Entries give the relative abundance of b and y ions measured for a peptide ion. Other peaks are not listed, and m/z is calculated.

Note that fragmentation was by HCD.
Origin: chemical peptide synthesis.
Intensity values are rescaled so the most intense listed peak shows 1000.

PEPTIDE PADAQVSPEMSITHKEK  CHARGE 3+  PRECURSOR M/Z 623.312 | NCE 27
147.113 ... 258 [y1]
169.097 ... 468 [b2]
276.155 ... 113 [y2]
284.124 ... 403 [b3]
321.682 ... 65 [y5^2+]
355.161 ... 258 [b4]
404.250 ... 129 [y3]
483.220 ... 613 [b5]
487.260 ... 161 [y8^2+]
541.309 ... 161 [y4]
582.288 ... 452 [b6]
600.308 ... 919 [y10^2+]
642.357 ... 452 [y5]
643.824 ... 564 [y11^2+]
669.320 ... 290 [b7]
693.358 ... 387 [y12^2+]
755.441 ... 145 [y6]
757.388 ... 226 [y13^2+]
792.906 ... 339 [y14^2+]
796.891 ... 65 [b15^2+]
842.473 ... 452 [y7]
850.420 ... 1000 [y15^2+]
861.412 ... 194 [b16^2+]
885.938 ... 661 [y16^2+]
895.416 ... 323 [b9]
973.514 ... 290 [y8]
1026.456 ... 81 [b10]
1102.556 ... 97 [y9]
1113.488 ... 65 [b11]
1199.609 ... 597 [y10]
1286.641 ... 226 [y11]
1385.709 ... 48 [y12]

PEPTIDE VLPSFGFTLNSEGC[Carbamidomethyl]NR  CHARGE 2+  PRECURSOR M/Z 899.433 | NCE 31
175.119 ... 50 [y1]
213.160 ... 80 [b2]
289.162 ... 30 [y2]
506.214 ... 240 [y4]
635.257 ... 100 [y5]
701.314 ... 60 [y12^2+]
722.289 ... 250 [y6]
793.357 ... 1000 [y14^2+]
836.332 ... 600 [y7]
849.899 ... 70 [y15^2+]
949.416 ... 410 [y8]
1050.463 ... 710 [y9]
1197.532 ... 320 [y10]
1254.553 ... 740 [y11]
1401.622 ... 370 [y12]
1488.654 ... 320 [y13]
1585.706 ... 410 [y14]

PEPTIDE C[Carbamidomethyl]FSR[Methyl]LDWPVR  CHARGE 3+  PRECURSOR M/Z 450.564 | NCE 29
175.119 ... 190 [y1]
186.124 ... 150 [y3^2+]
274.187 ... 90 [y2]
283.131 ... 40 [b4^2+]
308.106 ... 30 [b2]
371.240 ... 720 [y3]
397.187 ... 90 [b6^2+]
478.277 ... 40 [y7^2+]
521.793 ... 1000 [y8^2+]
557.319 ... 430 [y4]
565.255 ... 20 [b4]
595.327 ... 630 [y9^2+]
672.346 ... 110 [y5]
785.430 ... 40 [y6]
793.366 ... 220 [b6]
979.445 ... 40 [b7]

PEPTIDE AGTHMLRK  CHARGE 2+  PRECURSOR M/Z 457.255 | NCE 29
129.066 ... 70 [b2]
147.113 ... 200 [y1]
230.114 ... 50 [b3]
303.214 ... 90 [y2]
342.702 ... 1000 [y5^2+]
367.172 ... 120 [b4]
384.203 ... 400 [b7^2+]
416.298 ... 240 [y3]
421.737 ... 430 [y7^2+]
498.213 ... 110 [b5]
547.338 ... 780 [y4]
611.297 ... 70 [b6]
684.397 ... 380 [y5]
767.398 ... 70 [b7]